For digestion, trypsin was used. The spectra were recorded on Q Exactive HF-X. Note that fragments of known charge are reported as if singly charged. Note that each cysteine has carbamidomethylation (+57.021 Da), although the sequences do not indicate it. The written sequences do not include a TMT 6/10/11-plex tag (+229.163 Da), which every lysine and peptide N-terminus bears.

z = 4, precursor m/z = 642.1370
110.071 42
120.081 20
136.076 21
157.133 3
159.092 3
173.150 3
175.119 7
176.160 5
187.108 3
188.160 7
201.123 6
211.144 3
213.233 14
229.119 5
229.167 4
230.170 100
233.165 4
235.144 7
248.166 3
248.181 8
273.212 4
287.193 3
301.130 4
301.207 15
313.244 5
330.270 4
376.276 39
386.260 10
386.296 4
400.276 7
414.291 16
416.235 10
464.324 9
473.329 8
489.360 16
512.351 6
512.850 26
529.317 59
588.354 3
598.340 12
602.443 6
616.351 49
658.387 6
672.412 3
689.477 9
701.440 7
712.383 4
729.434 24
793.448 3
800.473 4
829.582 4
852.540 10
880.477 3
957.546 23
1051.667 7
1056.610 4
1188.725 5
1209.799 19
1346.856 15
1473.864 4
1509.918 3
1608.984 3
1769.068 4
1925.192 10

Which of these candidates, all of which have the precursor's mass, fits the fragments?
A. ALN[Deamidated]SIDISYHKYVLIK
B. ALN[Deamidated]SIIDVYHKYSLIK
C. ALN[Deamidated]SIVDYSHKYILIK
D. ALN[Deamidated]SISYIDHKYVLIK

Candidate B. Looking at matched b and y ions, we get 10 for A, 16 for B, 8 for C and 8 for D.

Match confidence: 99%
Identified fragments: 376.276 y1, 489.360 y2, 602.443 y3, 689.477 y4, 852.540 y5, 1209.799 y6, 1346.856 y7, 1509.918 y8, 1608.984 y9, 301.207 b1, 414.291 b2, 529.317 b3, 616.351 b4, 729.434 b5, 957.546 b7, 1056.610 b8, 598.340 b4-H2O, 273.212 a1, 386.296 a2, 588.354 a4, 701.440 a5, 201.123 int. SI, 229.119 int. LN[Deamidated], 301.130 int. YH, 658.387 int. YHK, 110.071 imm(H), 136.076 imm(Y), 230.170 tag ion